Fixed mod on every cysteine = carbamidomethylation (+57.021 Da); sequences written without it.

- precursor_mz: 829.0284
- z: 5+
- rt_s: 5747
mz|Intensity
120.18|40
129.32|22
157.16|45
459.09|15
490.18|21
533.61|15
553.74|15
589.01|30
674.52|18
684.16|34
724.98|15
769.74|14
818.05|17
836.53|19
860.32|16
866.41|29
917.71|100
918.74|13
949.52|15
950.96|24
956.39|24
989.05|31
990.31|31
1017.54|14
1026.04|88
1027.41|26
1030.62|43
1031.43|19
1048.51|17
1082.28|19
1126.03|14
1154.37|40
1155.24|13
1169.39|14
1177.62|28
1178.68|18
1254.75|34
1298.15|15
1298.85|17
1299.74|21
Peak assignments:
490.18  y5
674.52  y7
949.52  y9
1048.51  y10
589.01  y11^2
1082.28  y19^2
1126.03  y20^2
1154.37  y21^2
836.53  y23^3
989.05  y28^3
1030.62  b11
1177.62  b12
724.98  b15^2
818.05  b17^2
990.31  b21^2
157.16  a2
917.71  y26^3 or b10
120.18  imm(F)
1031.43  b11+i
1178.68  b12+i
Top hit: AIDAAGHPALLFVDGVSSIGSLPFKADEWKVDCAIAGSQK, probability 90%
Modified residues: only the fixed ones
Elemental formula: C186H290N48O57S
Calculated mass: 4140.0990 Da
Intensity explained: 56%
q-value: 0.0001
Order taken from the database: A1-L11, V13-G15, V16-S17, S18-I19, L22-W29, D32-C33, A34-I35, A36-K40

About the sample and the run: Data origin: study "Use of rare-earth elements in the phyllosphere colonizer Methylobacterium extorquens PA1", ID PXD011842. This sample is of Methylorubrum extorquens PA1 origin. The sample: strain: PA1; material: bacterial cells. Proteins were digested with trypsin. Instrument used: Orbitrap Fusion. Fragmentation used: HCD. MS2 resolution: low (0.5 m/z tolerance).